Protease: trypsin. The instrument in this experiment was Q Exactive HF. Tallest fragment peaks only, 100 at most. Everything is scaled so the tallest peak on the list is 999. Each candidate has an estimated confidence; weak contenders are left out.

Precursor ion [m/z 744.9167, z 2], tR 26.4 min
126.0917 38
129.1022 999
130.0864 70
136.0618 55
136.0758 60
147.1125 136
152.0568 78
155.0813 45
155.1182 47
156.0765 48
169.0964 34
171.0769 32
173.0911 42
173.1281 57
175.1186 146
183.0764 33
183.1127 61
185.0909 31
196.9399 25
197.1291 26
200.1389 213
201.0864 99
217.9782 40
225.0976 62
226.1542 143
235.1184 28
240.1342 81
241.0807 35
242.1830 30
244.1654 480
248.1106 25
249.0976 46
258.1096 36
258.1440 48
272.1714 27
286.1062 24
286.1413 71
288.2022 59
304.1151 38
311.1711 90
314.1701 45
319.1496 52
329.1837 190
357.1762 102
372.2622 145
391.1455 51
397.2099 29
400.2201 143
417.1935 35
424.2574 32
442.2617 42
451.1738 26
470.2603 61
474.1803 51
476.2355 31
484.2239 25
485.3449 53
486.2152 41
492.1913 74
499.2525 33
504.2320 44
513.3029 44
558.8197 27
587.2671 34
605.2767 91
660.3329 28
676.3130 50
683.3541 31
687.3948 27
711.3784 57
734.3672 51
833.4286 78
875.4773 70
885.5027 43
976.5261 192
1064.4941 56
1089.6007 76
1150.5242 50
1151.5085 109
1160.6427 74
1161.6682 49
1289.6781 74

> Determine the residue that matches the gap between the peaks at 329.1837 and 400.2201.
Peak-to-peak difference 71.0364; matches alanine (A), residue mass 71.0371.

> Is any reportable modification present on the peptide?
Negative.

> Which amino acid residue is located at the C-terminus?
Lysine, symbol K.

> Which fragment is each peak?
147.1125 -> y1; 244.1654 -> y2; 372.2622 -> y3; 485.3449 -> y4; 687.3948 -> y6; 875.4773 -> y8; 976.5261 -> y9; 1089.6007 -> y10; 1160.6427 -> y11; 1289.6781 -> y12; 200.1389 -> b2; 329.1837 -> b3; 400.2201 -> b4; 513.3029 -> b5; 129.1022 -> y1-18; 130.0864 -> y1-17; 226.1542 -> y2-18; 183.1127 -> b2-17; 311.1711 -> b3-18; 304.1151 -> internal TSD; 314.1701 -> internal EAI; 391.1455 -> internal STSD; 442.2617 -> internal KEAI

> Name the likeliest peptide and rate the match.
AKEAITSTSDIKPK [99%]

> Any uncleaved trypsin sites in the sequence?
1 (after K2).

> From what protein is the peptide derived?
Uncharacterized protein (IFM46972_09234, A0A8H3PD90, Aspergillus udagawae), residues 14 to 27; the same sequence is also encoded elsewhere (other genes: 5).

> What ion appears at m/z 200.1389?
At m/z 200.1389 the ion is b2, which denotes the first 2 residues (AK), charge 1+.

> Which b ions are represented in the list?
b2, b3, b4 and b5.